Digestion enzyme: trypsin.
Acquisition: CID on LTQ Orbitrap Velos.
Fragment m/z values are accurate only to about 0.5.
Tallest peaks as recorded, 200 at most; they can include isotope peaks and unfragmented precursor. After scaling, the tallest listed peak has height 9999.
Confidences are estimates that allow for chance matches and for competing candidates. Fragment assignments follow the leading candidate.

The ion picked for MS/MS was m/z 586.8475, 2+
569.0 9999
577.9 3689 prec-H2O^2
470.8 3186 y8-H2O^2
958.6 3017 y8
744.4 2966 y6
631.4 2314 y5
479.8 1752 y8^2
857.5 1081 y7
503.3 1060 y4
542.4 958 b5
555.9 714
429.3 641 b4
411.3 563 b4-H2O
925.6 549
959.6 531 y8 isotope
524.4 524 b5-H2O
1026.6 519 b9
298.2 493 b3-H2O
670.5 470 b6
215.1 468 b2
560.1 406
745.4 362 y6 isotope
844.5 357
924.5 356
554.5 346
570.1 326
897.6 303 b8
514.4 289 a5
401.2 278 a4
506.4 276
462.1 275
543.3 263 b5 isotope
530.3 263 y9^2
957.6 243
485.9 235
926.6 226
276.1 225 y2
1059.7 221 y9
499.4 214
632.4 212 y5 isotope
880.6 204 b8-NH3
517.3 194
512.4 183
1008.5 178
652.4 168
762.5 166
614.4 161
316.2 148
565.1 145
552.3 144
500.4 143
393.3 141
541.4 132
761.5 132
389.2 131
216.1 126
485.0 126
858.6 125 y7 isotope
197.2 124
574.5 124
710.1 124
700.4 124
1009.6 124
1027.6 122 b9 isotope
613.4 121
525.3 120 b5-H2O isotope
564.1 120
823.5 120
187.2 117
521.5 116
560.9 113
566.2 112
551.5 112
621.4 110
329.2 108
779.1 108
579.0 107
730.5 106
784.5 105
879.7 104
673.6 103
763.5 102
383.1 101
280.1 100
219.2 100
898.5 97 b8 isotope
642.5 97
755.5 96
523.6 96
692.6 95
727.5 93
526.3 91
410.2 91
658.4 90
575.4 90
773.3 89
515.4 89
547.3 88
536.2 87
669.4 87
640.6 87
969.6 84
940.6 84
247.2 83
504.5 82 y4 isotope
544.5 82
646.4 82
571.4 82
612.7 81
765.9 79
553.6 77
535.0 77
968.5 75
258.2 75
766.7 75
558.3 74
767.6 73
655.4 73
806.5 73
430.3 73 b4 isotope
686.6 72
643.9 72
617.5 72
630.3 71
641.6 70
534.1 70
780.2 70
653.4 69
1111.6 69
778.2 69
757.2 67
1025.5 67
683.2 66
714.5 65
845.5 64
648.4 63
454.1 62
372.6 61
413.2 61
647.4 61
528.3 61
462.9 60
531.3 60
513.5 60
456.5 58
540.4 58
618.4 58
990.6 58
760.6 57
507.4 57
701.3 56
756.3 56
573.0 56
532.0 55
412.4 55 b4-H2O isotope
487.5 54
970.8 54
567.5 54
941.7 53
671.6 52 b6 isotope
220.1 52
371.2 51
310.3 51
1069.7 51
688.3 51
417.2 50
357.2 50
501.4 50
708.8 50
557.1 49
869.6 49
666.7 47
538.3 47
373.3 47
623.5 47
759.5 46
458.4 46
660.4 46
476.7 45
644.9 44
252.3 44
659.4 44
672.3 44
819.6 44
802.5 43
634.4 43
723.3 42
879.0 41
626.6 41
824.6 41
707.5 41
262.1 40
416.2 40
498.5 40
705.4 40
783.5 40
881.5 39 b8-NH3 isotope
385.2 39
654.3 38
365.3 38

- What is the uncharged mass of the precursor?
  Take the m/z, subtract 1.00728, multiply what remains by 2, and you get 1171.680 Da.

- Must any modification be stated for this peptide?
  No, there is none to report.

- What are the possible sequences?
  LTTLIQNLEK
Match confidence: 99%
Close rivals: n/a